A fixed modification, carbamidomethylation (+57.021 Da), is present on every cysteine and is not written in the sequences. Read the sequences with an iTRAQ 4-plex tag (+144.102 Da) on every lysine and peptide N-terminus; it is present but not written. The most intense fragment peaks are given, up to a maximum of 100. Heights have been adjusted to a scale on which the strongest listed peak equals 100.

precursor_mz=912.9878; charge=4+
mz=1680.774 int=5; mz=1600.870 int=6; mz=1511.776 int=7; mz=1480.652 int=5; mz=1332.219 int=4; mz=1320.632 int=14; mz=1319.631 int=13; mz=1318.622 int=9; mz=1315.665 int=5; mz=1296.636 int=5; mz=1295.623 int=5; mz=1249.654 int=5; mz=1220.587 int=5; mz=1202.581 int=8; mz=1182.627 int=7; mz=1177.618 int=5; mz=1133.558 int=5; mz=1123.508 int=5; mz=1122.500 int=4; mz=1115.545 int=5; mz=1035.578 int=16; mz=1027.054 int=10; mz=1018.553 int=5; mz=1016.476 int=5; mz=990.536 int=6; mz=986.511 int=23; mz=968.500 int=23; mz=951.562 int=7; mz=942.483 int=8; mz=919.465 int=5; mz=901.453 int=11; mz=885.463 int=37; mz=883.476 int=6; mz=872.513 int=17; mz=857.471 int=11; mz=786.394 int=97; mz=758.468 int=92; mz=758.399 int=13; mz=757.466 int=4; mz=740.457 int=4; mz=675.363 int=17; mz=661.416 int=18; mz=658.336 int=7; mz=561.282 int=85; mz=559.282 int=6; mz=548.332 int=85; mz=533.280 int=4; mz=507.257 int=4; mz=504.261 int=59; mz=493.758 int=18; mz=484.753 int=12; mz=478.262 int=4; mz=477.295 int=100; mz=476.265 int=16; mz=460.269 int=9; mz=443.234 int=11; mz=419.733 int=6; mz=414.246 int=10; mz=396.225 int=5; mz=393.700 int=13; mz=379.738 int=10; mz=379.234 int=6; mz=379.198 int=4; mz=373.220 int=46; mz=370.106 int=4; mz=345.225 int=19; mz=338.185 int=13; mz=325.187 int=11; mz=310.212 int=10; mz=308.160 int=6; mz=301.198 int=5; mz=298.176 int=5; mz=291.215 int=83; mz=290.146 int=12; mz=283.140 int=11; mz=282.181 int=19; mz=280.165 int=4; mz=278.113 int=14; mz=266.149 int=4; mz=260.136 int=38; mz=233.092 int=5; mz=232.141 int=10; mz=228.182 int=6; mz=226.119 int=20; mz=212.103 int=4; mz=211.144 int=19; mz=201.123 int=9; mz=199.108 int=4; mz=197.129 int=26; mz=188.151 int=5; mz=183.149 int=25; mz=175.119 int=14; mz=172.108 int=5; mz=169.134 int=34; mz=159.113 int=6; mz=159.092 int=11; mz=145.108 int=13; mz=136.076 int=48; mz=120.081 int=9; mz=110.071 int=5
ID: DIMGPQVTPVLSVDTRPVGYSASVYNPLAWK
Probability correct: 0.99
Molecular formula: C161[13C]6H262N40[15N]2O47S; Explained intensity: 77%; Cleavages seen: 18 of 30; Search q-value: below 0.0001; From protein: Epididymis-specific alpha-mannosidase (Man2b2, O54782); Observed mass: 3647.922 Da
Identified fragments:
- 291.215: y1
- 477.295: y2
- 548.332: y3
- 661.416: y4
- 758.468: y5
- 379.738: y5^2
- 872.513: y6
- 1035.578: y7
- 1027.054: y17^2
- 1177.618: y20^2
- 1332.219: y23^2
- 260.136: b1
- 373.220: b2
- 504.261: b3
- 561.282: b4
- 658.336: b5
- 786.394: b6
- 885.463: b7
- 986.511: b8
- 1182.627: b10
- 460.269: y2-17
- 1018.553: y7-17
- 968.500: b8-18
- 232.141: a1
- 345.225: a2
- 476.265: a3
- 758.399: a6
- 857.471: a7
- 169.134: PV-28 internal
- 183.149: PL-28 internal
- 197.129: PV internal
- 199.108: TP internal
- 201.123: VT internal
- 211.144: PL internal
- 212.103: NP internal
- 226.119: PQ internal
- 278.113: YN internal
- 280.165: VTP-18 internal
- 282.181: PLA internal
- 283.140: GPQ internal
- 298.176: VTP internal
- 310.212: PVL internal
- 325.187: PQV internal
- 396.225: NPLA internal
- 136.076: immonium Y
- 159.092: immonium W
- 145.108: intact tag

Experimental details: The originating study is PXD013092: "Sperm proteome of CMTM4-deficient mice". The sample analysed here came from Mus musculus. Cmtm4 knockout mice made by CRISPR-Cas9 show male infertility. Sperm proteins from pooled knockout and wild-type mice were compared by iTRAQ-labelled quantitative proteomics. Sample conditions: material: sperm; itraq mix: Cmtm4 knockout and wild type. Cleaved with trypsin. Note that the instrument was Q Exactive.